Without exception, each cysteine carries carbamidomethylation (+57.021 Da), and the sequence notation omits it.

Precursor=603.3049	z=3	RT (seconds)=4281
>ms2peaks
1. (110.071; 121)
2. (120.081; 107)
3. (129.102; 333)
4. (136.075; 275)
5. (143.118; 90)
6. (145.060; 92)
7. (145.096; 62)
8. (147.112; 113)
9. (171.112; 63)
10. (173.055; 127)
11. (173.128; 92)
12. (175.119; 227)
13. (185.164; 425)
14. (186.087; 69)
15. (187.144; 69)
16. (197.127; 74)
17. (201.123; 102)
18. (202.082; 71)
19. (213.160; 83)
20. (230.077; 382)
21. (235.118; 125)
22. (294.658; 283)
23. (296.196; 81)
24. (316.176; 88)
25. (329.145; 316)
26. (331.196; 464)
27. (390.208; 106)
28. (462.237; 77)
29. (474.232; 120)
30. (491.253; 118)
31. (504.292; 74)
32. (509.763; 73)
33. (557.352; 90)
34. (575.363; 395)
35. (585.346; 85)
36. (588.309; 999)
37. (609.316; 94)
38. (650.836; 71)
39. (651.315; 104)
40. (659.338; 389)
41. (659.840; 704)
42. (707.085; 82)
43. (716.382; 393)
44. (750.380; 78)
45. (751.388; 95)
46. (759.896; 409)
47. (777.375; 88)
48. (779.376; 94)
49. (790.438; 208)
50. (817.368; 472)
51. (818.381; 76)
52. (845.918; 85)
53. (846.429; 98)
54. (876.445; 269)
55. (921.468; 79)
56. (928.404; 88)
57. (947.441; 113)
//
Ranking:
1) VIKDFM[+15.9949]IQGGDPTGTGR 90%
Share of listed intensity explained: 36%
Bonds covered: 7 of 16
Precursor neutral mass: 1806.893 Da
Stretches of unproven order: V1-I2, K3-M6, I7-Q8, G9-D11, G14-G16
Ions assigned: 120.08 is imm(F), 175.12 is y1, 185.16 is a2, 213.16 is b2, 230.08 is internal GGD, 294.66 is y6++, 390.21 is y4, 474.23 is y5-NH3, 491.25 is y5, 585.35 is b5-H2O, 588.31 is y6, 750.38 is b6, 817.37 is y9, 845.92 is y16-H2O++, 846.43 is b7-NH3, 928.40 is y10-NH3

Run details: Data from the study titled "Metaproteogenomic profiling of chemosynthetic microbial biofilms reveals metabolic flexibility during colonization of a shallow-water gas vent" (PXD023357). Sample conditions: organism: microbial mat metagenome (Epsilon- and Gammaproteobacteria); material: filamentous microbial biofilm; setting: shallow-water marine gas vent, about 3 m depth; extract: total protein, Laemmli buffer and urea, in-gel trypsin digest; method: label-free nanoLC-MS/MS, C18, Q Exactive HF, data-dependent acquisition. Proteins were proteolysed with trypsin.